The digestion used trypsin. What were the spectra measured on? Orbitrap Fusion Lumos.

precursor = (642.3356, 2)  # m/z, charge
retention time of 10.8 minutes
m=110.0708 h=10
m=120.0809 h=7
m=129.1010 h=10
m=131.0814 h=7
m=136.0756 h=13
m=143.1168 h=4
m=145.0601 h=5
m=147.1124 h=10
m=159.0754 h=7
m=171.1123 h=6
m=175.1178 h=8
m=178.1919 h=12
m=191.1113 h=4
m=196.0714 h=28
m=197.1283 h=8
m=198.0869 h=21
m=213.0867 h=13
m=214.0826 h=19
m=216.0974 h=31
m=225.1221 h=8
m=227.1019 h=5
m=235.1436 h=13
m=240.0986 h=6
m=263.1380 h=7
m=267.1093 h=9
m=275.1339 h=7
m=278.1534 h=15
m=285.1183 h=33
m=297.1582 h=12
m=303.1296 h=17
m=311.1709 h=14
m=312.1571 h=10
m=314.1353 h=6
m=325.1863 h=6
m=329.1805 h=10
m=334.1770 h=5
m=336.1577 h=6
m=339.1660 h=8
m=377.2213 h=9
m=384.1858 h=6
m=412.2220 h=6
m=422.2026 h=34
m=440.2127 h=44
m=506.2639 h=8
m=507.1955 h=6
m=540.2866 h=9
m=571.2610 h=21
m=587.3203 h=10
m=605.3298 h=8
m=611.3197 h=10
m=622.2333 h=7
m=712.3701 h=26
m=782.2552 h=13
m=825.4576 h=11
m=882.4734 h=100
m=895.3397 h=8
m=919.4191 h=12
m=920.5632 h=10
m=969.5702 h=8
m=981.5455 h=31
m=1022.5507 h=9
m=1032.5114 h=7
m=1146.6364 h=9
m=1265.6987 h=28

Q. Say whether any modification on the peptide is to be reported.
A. No modifications to list.

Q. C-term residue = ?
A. Lysine, symbol K.

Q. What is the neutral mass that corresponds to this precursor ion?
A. The calculation (m/z − 1.00728) × 2 returns 1282.657 Da.

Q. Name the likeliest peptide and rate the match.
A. GSSAVGLTAYVMK
ID confidence: confident, 99%

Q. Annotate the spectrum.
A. 882.4734 y8+, 285.1183 b4-H2O+, 981.5455 y9+, 712.3701 y6+, 214.0826 b3-H2O+, 303.1296 b4+, 278.1534 y2+, 136.0756 Y immonium, 825.4576 y7+, 129.1010 y1-H2O+, 147.1124 y1+, 611.3197 y5+, 377.2213 y3+, 540.2866 y4+, 275.1339 a4+, 336.1577 TAY internal, 384.1858 b5-H2O+, 334.1770 AYV internal, 145.0601 b2+